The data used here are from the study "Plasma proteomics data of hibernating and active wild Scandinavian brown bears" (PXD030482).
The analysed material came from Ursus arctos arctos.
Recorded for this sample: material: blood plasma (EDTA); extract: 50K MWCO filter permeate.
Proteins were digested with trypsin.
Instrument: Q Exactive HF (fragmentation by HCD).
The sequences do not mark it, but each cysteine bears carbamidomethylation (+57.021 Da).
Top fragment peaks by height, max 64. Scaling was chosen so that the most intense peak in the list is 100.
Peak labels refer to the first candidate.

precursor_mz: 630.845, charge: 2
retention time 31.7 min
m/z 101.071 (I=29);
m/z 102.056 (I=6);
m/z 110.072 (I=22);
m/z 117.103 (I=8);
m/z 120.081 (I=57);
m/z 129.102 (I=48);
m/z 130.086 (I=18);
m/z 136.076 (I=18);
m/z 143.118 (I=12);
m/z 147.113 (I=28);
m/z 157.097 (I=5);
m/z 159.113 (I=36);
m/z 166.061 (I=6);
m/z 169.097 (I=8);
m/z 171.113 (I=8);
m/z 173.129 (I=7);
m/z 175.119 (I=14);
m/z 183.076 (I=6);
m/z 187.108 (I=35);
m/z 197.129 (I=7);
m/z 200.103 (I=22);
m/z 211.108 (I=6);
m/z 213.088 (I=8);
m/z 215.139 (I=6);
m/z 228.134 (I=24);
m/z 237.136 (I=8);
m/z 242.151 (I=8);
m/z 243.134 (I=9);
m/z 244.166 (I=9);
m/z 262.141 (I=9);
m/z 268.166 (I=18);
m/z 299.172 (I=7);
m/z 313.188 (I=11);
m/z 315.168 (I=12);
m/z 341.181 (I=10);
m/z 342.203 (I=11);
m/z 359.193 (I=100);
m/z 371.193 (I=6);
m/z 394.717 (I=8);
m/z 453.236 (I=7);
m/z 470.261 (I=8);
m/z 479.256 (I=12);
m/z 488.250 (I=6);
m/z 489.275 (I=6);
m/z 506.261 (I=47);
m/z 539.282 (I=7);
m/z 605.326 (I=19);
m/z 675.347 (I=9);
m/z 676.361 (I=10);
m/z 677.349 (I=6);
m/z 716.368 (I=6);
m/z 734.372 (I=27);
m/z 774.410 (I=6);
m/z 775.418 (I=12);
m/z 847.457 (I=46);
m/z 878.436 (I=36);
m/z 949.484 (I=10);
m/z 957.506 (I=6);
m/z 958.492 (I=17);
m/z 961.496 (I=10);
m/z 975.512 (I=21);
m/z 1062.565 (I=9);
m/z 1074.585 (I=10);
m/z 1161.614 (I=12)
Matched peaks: imm. Q at 101.071, imm. E at 102.056, imm. F at 120.081, y1-H2O at 129.102, y1-NH3 at 130.086, y1 at 147.113, a2 at 159.113, b2-H2O at 169.097, b2 at 187.108, int PD at 213.088, int LE-CO at 215.139, int VQ at 228.134, int QL at 242.151, int LE at 243.134, y2 at 262.141, b3-H2O at 268.166, int SVQ at 315.168, y3-H2O at 341.181, int LEV at 342.203, y3 at 359.193, int QLE at 371.193, int VQLE at 470.261, y8-H2O++ at 479.256, y4-H2O at 488.250, int LEVF at 489.275, y4 at 506.261, y5 at 605.326, y6-H2O at 716.368, y6 at 734.372, y7 at 847.457, y8-H2O at 957.506, y8-NH3 at 958.492, y8 at 975.512, y9 at 1074.585, y10 at 1161.614
Top hit: VSVQLEVFPDK
How sure: 99%
Share of listed intensity explained: 70%
Order not shown by the fragments: none